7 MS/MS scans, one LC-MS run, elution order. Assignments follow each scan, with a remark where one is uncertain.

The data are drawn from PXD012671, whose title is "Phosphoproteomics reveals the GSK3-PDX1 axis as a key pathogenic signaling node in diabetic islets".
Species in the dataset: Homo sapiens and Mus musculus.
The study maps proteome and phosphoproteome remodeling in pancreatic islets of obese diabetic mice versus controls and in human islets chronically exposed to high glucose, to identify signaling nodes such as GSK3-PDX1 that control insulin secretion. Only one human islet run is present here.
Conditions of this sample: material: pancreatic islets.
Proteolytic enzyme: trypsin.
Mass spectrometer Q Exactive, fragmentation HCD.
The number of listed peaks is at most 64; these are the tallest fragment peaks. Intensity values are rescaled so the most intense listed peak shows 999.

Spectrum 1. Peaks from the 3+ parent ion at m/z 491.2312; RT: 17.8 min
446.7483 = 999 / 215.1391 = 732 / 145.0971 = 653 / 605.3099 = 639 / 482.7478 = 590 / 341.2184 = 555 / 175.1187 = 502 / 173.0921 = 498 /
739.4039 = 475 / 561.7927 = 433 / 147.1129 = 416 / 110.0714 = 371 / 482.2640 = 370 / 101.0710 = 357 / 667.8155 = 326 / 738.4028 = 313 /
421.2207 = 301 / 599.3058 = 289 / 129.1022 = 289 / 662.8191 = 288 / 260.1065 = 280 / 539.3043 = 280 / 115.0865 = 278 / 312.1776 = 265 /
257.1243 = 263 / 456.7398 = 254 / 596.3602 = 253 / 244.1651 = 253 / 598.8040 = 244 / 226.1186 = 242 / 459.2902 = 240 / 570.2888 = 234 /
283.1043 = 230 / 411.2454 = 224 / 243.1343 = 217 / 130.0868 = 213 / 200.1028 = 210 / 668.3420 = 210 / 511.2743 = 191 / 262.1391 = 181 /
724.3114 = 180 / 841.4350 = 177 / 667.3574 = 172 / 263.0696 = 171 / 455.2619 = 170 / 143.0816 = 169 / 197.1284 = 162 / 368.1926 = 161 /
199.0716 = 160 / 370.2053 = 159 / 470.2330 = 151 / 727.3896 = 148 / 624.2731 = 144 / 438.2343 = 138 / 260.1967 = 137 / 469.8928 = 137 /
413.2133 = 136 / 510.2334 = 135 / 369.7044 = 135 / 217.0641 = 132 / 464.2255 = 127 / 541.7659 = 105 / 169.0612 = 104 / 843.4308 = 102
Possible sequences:
* M[Oxidation]DSTEPAYSEK[Trimethyl]R	fair
Observed mass: 1470.672 Da
Labelled peaks: 175.1187 = y1 | 446.7483 = y7^2 | 511.2743 = y8^2 | 561.7927 = y9^2 | 605.3099 = y10^2 | 662.8191 = y11^2 | 263.0696 = b2 | 438.2343 = y7-NH3^2 | 199.0716 = b2-CH4SO | 469.8928 = prec-CH4SO^3

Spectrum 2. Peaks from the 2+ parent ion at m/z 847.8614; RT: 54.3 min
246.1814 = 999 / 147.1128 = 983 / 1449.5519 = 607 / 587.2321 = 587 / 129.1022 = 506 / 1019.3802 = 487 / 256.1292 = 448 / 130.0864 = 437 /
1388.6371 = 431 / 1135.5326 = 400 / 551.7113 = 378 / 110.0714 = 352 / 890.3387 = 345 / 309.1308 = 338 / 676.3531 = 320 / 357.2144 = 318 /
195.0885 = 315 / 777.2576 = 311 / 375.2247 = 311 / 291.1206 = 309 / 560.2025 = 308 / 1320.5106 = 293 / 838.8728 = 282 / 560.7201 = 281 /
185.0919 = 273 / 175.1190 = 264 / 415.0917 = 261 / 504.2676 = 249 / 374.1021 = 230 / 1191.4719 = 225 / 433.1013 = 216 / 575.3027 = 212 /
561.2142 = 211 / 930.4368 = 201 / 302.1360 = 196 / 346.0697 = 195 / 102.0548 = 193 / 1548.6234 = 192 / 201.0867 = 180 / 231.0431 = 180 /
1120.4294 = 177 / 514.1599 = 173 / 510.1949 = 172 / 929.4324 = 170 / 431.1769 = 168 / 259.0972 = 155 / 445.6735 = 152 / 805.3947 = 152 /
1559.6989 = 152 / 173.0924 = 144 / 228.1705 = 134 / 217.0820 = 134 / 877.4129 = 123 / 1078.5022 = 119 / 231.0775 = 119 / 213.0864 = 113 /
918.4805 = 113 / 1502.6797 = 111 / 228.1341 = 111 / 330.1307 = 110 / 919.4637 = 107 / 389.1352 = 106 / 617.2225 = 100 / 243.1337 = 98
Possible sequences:
* M[Oxidation]ED[Dehydrated]SVGC[Carbamidomethyl]LETAEEVK	fair
* M[Oxidation]E[Dehydrated]DSVGC[Carbamidomethyl]LETAEEVK	speculative
Observed mass: 1693.708 Da
Labelled peaks for the leading candidate: 147.1128 = y1 | 246.1814 = y2 | 375.2247 = y3 | 504.2676 = y4 | 575.3027 = y5 | 676.3531 = y6 | 805.3947 = y7 | 918.4805 = y8 | 1078.5022 = y9 | 1135.5326 = y10 | 374.1021 = b3 | 560.2025 = b5 | 617.2225 = b6 | 777.2576 = b7 | 890.3387 = b8 | 1019.3802 = b9 | 1120.4294 = b10 | 1191.4719 = b11 | 1320.5106 = b12 | 1449.5519 = b13 | 1548.6234 = b14 | 129.1022 = y1-H2O | 130.0864 = y1-NH3 | 228.1705 = y2-H2O | 357.2144 = y3-H2O | 213.0864 = b2-CH4SO | 173.0924 = TA internal | 201.0867 = AE internal | 243.1337 = LE internal | 302.1360 = ETA internal | 330.1307 = AEE internal | 431.1769 = ETAE internal | 102.0548 = imm. E

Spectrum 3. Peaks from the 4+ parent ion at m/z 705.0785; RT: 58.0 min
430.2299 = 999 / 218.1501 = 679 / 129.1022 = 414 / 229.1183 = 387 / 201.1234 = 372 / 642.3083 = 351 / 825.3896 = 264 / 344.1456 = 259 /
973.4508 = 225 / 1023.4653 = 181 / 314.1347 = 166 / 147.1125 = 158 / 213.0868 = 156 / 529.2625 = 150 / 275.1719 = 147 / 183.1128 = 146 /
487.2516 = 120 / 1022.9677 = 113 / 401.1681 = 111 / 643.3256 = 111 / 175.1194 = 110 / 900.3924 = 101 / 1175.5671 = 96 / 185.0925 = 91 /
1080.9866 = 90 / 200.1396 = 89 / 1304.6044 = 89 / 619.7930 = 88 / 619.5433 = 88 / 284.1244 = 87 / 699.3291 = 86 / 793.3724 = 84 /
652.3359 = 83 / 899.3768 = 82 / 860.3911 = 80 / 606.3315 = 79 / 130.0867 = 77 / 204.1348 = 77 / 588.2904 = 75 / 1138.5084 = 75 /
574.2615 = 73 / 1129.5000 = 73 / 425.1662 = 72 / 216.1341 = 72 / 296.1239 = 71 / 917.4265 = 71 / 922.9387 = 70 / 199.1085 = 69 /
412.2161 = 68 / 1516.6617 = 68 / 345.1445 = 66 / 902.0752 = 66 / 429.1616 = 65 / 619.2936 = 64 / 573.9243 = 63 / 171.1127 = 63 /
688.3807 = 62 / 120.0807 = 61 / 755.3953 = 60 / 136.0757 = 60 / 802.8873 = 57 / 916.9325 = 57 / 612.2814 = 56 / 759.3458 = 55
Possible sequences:
* IDDPTDSKPEDWDKPEH[Carbamidomethyl]IPDPDAK	fair
* IDDPTDSKPEDWDKPE[Carbamidomethyl]HIPDPDAK	speculative
Observed mass: 2816.285 Da
Labelled peaks for the leading candidate: 147.1125 = y1 | 218.1501 = y2 | 430.2299 = y4 | 642.3083 = y6 | 755.3953 = y7 | 1175.5671 = y10 | 588.2904 = y10^2 | 652.3359 = y11^2 | 802.8873 = y13^2 | 860.3911 = y14^2 | 973.4508 = y16^2 | 759.3458 = y19^3 | 825.3896 = y21^3 | 619.2936 = y21^4 | 902.0752 = y23^3 | 229.1183 = b2 | 344.1456 = b3 | 129.1022 = y1-H2O | 130.0867 = y1-NH3 | 200.1396 = y2-H2O | 412.2161 = y4-H2O | 643.3256 = y11-H2O^2 | 201.1234 = a2 | 171.1127 = PT-CO internal | 185.0925 = DP-CO internal | 199.1085 = PT internal | 213.0868 = DP internal | 216.1341 = SK internal | 284.1244 = PDA internal | 296.1239 = DPT-H2O internal | 314.1347 = DPT internal | 401.1681 = PTDS internal | 425.1662 = PDPD internal | 429.1616 = DDPT internal | 529.2625 = PTDSK internal | 619.5433 = y21^4 13C | 619.7930 = y21^4 13C2

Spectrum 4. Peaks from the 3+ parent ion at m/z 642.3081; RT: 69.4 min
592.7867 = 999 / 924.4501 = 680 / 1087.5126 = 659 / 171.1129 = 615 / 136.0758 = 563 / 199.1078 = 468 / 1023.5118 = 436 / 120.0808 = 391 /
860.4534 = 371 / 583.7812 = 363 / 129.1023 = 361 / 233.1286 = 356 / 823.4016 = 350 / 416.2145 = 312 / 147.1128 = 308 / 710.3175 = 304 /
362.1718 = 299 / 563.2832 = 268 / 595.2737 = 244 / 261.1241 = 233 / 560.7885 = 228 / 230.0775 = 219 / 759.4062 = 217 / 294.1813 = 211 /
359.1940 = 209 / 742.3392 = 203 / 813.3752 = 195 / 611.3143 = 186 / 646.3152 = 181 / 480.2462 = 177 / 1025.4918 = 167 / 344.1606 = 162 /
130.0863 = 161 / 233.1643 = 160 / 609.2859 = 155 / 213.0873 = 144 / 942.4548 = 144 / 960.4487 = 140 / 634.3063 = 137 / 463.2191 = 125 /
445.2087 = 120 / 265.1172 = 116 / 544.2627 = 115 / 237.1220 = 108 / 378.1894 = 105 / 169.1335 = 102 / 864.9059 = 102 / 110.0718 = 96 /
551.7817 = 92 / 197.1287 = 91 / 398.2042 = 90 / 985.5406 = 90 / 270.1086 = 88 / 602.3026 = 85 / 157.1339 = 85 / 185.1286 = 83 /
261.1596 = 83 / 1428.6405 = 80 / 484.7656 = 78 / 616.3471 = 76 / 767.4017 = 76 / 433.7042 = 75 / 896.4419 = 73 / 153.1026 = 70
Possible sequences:
* VPDGKPENQFAFN[Deamidated]GEFK	fair
Observed mass: 1923.902 Da
Labelled peaks: 147.1128 = y1 | 294.1813 = y2 | 480.2462 = y4 | 595.2737 = y5 | 742.3392 = y6 | 813.3752 = y7 | 960.4487 = y8 | 1428.6405 = y12 | 864.9059 = y15^2 | 609.2859 = y16^3 | 197.1287 = b2 | 129.1023 = y1-H2O | 130.0863 = y1-NH3 | 463.2191 = y4-NH3 | 583.7812 = b11-NH3^2 | 169.1335 = a2 | 270.1086 = PDG internal | 398.2042 = PDGK internal | 120.0808 = imm. F

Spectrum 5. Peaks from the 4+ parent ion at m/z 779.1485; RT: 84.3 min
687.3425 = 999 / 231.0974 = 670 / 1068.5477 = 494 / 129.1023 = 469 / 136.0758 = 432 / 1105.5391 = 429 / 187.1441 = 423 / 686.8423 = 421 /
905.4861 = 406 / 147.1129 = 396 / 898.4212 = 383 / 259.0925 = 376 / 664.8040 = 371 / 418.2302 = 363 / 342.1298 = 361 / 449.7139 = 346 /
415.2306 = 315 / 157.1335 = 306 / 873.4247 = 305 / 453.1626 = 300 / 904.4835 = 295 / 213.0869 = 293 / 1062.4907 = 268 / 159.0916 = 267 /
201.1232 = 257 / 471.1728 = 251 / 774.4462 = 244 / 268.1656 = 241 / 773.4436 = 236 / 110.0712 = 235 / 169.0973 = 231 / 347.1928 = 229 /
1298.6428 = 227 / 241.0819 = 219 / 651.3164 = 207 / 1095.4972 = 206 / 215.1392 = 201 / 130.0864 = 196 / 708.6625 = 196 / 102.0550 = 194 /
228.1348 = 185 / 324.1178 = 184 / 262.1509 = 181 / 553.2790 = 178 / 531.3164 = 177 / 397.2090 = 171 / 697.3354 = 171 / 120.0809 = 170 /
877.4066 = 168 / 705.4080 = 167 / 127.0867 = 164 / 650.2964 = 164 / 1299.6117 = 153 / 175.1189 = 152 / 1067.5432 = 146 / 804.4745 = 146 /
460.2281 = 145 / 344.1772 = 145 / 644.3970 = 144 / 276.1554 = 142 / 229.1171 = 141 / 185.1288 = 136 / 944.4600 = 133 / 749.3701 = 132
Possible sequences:
* ALSD[Dehydrated]HHIYLEGTLLKPNMVTPGHAC[Carbamidomethyl]TQK	speculative
* ALS[Dehydrated]DHHIYLEGTLLKPNMVTPGHAC[Carbamidomethyl]TQK	speculative
Observed mass: 3112.565 Da
Labelled peaks for the leading candidate: 147.1129 = y1 | 898.4212 = y8 | 449.7139 = y8^2 | 185.1288 = b2 | 460.2281 = b8^2 | 129.1023 = y1-H2O | 130.0864 = y1-NH3 | 651.3164 = b12-H2O^2 | 157.1335 = a2 | 102.0550 = imm. E | 110.0712 = imm. H | 136.0758 = imm. Y

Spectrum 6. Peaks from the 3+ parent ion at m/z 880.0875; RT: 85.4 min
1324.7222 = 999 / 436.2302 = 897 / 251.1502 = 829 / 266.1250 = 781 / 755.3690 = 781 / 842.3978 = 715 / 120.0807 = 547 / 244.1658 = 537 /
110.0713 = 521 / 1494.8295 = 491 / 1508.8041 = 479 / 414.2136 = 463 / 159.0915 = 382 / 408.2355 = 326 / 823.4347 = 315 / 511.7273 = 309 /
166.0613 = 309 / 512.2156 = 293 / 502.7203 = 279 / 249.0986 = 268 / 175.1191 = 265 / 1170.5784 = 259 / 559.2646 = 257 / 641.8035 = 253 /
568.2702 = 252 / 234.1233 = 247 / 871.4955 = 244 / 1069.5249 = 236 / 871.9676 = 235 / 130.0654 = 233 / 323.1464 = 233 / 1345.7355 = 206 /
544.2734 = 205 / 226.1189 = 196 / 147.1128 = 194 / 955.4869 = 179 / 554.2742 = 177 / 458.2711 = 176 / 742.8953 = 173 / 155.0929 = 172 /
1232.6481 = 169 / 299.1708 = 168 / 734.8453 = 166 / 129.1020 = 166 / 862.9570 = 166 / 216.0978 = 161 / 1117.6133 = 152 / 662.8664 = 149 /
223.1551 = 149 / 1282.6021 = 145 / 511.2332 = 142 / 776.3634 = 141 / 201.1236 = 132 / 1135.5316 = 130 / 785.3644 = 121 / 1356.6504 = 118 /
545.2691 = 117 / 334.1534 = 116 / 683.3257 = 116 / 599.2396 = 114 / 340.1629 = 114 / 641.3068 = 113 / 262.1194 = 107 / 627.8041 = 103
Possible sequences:
* FNGGGHIN[Deamidated]HSIFWTNLSPNGGGEPK	fair
* FN[Deamidated]GGGHINHSIFWTNLSPNGGGEPK	speculative
Observed mass: 2637.241 Da
Labelled peaks for the leading candidate: 147.1128 = y1 | 244.1658 = y2 | 544.2734 = y6 | 755.3690 = y8 | 842.3978 = y9 | 955.4869 = y10 | 1069.5249 = y11 | 1170.5784 = y12 | 1356.6504 = y13 | 262.1194 = b2 | 683.3257 = b7 | 511.7273 = b10^2 | 1135.5316 = b11 | 568.2702 = b11^2 | 1282.6021 = b12 | 641.8035 = b12^2 | 734.8453 = b13^2 | 785.3644 = b14^2 | 129.1020 = y1-H2O | 502.7203 = b10-H2O^2 | 559.2646 = b11-H2O^2 | 776.3634 = b14-H2O^2 | 234.1233 = a2 | 110.0713 = imm. H | 120.0807 = imm. F | 159.0915 = imm. W

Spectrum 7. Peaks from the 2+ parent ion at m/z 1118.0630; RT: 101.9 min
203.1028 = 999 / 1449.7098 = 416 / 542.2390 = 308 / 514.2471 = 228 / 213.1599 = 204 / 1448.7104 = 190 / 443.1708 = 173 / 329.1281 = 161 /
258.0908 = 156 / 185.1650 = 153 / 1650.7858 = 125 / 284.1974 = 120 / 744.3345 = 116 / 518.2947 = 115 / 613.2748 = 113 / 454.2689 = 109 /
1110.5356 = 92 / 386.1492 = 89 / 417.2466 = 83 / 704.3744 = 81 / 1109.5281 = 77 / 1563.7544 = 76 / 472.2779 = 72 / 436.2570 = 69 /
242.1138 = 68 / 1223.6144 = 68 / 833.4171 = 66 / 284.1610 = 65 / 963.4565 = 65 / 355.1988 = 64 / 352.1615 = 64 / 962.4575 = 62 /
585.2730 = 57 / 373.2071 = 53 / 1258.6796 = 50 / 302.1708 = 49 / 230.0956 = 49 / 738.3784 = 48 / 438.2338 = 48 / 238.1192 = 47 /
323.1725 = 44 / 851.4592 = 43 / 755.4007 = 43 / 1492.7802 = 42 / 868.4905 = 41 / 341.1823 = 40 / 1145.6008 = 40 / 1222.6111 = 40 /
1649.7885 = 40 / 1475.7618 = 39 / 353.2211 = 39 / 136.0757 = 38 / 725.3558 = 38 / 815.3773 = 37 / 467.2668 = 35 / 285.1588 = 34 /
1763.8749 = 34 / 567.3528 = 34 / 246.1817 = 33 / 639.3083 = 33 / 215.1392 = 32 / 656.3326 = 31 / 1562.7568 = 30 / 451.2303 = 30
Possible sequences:
* IVASTLSN[Deamidated]PELFEEWTGNVK	good
Elemental formula: C101H155N23O34 | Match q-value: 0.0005 | Observed mass: 2234.111 Da
Labelled peaks: 246.1817 = y2 | 417.2466 = y4 | 518.2947 = y5 | 704.3744 = y6 | 833.4171 = y7 | 962.4575 = y8 | 1109.5281 = y9 | 1222.6111 = y10 | 1448.7104 = y12 | 213.1599 = b2 | 284.1974 = b3 | 472.2779 = b5 | 353.2211 = b4-H2O | 454.2689 = b5-H2O | 567.3528 = b6-H2O | 185.1650 = a2 | 284.1610 = STL-H2O internal | 302.1708 = STL internal | 373.2071 = ASTL internal | 963.4565 = y8 13C | 1110.5356 = y9 13C